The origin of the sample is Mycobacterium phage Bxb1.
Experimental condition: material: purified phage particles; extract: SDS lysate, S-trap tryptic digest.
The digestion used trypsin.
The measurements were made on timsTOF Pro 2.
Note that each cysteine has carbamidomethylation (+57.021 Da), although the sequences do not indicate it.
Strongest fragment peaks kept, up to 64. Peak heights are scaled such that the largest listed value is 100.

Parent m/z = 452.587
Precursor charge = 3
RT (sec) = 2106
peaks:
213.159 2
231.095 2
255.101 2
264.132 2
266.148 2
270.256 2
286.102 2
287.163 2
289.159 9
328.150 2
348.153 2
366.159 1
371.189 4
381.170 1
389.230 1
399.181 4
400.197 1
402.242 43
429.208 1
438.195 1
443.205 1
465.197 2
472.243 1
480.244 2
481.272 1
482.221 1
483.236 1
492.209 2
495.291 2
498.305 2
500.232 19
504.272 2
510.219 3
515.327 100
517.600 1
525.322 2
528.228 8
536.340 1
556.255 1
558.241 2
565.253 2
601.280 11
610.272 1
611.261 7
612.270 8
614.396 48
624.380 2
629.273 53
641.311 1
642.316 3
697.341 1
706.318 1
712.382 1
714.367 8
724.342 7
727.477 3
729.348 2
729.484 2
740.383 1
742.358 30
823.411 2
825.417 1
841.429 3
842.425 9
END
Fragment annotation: {"y2": 289.159, "y3": 402.242, "y4": 515.327, "y5": 614.396, "y6": 727.477, "b4": 371.189, "b5": 500.232, "b6": 629.273, "b7": 742.358, "b8": 841.429, "y4-NH3": 498.305, "b5-H2O": 482.221, "b6-H2O": 611.261, "b7-H2O": 724.342, "b8-H2O": 823.411, "a6": 601.280, "int. IV": 213.159, "int. PTAEE": 528.228, "int. PTAEEI": 641.311}
Candidate sequences: {"TPTAEEIVLINR": 0.99}
Mods: none; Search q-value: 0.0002; Organism: Mycobacterium phage; Observed mass: 1354.739 Da